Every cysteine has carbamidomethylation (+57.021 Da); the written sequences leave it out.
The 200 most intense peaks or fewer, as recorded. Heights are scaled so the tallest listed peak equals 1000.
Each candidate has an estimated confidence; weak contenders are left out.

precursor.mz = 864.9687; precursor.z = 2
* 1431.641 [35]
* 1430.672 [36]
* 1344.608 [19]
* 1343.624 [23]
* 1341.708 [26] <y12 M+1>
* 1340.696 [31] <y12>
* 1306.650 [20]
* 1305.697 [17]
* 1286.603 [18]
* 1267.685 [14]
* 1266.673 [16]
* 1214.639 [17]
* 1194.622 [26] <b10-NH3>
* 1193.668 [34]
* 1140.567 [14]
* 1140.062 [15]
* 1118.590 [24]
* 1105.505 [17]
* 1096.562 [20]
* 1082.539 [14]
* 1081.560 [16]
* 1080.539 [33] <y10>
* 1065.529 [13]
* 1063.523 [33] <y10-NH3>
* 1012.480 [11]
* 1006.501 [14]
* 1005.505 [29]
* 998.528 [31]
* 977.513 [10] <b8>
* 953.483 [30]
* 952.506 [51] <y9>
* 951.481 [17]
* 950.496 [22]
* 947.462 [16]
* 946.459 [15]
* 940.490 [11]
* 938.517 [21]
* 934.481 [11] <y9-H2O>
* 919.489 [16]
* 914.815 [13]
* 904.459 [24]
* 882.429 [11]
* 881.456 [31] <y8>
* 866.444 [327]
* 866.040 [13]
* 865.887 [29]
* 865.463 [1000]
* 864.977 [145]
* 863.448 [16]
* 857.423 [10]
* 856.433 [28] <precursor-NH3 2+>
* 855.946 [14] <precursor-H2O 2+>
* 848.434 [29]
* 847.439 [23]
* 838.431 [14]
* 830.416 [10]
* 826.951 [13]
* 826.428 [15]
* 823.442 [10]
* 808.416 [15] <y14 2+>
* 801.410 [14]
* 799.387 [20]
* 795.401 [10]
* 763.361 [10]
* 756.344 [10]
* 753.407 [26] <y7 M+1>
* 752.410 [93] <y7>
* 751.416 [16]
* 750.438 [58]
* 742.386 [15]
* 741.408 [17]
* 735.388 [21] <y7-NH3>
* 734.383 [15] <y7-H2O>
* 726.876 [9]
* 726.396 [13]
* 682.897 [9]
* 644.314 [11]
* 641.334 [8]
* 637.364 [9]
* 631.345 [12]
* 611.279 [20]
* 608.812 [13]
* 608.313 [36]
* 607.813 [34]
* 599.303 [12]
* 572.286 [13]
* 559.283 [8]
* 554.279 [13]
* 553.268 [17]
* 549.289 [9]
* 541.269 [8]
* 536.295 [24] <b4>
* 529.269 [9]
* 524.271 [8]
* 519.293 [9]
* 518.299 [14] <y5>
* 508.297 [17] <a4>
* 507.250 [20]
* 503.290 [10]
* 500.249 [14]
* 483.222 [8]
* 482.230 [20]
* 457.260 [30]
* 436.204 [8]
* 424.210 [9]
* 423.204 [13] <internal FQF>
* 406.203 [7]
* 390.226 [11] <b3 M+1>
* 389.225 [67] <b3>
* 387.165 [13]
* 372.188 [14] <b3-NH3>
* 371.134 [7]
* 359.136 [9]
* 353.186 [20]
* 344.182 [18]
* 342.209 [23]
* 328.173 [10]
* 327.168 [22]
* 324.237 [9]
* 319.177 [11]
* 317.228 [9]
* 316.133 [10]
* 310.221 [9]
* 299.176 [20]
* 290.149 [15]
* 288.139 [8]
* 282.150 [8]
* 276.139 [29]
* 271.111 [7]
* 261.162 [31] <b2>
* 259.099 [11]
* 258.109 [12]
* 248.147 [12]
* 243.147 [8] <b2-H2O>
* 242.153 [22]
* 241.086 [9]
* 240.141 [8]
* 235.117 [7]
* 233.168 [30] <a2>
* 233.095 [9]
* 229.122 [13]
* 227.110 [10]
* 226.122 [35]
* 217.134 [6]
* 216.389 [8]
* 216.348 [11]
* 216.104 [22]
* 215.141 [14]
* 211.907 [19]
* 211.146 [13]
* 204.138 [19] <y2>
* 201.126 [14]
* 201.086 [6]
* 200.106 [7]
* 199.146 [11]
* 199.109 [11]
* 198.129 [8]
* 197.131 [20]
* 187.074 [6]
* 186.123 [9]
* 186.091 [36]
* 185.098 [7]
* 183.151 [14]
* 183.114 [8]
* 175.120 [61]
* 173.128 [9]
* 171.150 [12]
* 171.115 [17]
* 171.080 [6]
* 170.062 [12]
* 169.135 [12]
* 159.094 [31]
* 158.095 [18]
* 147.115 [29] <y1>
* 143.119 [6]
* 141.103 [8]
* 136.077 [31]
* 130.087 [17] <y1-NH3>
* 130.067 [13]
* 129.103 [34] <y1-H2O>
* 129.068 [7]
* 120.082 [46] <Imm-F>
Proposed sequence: LFQFLQAEPHNSLGK
Probability correct: 0.99
Chemical formula: C80H121N21O22; Theoretical neutral mass: 1727.8995 Da; Precursor mass error: +13.5 ppm; Share of listed intensity explained: 18%; Cleavages seen: 11 of 14; Protein match: Enhancer of mRNA-decapping protein 4 (EDC4, Q6P2E9); Position in protein: 1369-1383; Protein's organism: Homo sapiens

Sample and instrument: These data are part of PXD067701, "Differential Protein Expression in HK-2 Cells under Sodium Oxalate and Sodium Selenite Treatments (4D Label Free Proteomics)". Origin (species): Homo sapiens. Sample details: strain: HK-2; material: cells. The proteins had been digested by trypsin. These are HCD spectra acquired on Q Exactive.